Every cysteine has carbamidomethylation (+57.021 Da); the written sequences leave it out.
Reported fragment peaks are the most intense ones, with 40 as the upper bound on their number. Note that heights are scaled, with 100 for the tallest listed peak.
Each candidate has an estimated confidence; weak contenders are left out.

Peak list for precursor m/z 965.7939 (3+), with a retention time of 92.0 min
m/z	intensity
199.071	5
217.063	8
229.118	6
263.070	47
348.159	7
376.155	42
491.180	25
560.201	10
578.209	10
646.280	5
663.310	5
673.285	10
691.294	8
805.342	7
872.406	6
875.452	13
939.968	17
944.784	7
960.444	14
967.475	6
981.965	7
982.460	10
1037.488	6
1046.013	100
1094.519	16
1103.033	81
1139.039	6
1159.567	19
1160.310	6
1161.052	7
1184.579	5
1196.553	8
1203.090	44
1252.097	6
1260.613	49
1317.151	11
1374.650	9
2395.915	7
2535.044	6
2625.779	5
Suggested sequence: M(+15.99)DLDSINPDETEEEFQNRVNSIRK - probable
Chemical formula: C119H191N35O47S; Calculated mass: 2894.3352 Da; Error: +8.5 ppm; Explained intensity: 82%; Bonds covered: 9 of 23; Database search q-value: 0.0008
Ions assigned: 1046.013 (y17++), 1103.033 (y18++), 1260.613 (y21++), 263.070 (b2), 1203.090 (y20++), 376.155 (b3), 491.180 (b4), 1159.567 (y19++), 939.968 (y15++), 1094.519 (y18-NH3++), 875.452 (y14++), 1317.151 (y22++), 673.285 (b6-H2O), 560.201 (b5-H2O), 578.209 (b5), 1374.650 (y23++), 691.294 (b6), 805.342 (b7), 348.159 (a3), 229.118 (DL internal), 1037.488 (y17-NH3++), 1252.097 (y21-NH3++), 199.071 (b2-CH4SO)

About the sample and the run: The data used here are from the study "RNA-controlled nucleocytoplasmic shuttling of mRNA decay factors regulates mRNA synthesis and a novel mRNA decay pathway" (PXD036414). Species of origin: Saccharomyces cerevisiae. Sample conditions: treatment: anti-FLAG pull-down (bait Xrn1-FLAG); extract: SDS-PAGE in-gel tryptic digest. Peptides were produced with trypsin as the protease. Instrument and fragmentation method: Q Exactive, HCD.